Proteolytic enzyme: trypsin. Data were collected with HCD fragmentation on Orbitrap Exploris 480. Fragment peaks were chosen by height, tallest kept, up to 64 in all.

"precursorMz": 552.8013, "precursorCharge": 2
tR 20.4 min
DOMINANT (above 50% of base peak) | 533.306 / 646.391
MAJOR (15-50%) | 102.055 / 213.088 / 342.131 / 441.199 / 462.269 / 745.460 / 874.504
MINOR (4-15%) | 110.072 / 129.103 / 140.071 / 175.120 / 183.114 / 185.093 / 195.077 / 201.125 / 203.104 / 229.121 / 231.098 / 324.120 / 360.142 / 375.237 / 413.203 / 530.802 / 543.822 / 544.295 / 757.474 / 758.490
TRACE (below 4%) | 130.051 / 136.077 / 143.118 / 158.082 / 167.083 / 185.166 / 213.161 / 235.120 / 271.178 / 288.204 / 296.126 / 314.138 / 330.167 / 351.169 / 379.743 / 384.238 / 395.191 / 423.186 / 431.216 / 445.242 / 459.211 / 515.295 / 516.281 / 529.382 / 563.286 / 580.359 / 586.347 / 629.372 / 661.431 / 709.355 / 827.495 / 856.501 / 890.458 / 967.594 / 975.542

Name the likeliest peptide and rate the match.
ETEVLASSLR, very high

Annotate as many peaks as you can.
175.120: y1 | 288.204: y2 | 375.237: y3 | 462.269: y4 | 533.306: y5 | 646.391: y6 | 745.460: y7 | 874.504: y8 | 975.542: y9 | 231.098: b2 | 360.142: b3 | 459.211: b4 | 271.178: y2-NH3 | 445.242: y4-NH3 | 515.295: y5-H2O | 516.281: y5-NH3 | 213.088: b2-H2O | 342.131: b3-H2O | 441.199: b4-H2O | 102.055: a1 | 203.104: a2 | 431.216: a4 | 183.114: internal SL-H2O | 185.166: internal VL-CO | 201.125: internal SL | 213.161: internal VL | 229.121: internal EV | 330.167: internal TEV

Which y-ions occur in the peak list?
y1, y2, y3, y4, y5, y6, y7, y8 and y9.

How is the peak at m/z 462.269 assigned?
The signal at m/z 462.269 corresponds to y4, namely the last 4 residues (SSLR), charge 1+.

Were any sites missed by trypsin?
Count: 0.

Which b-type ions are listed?
b2, b3 and b4.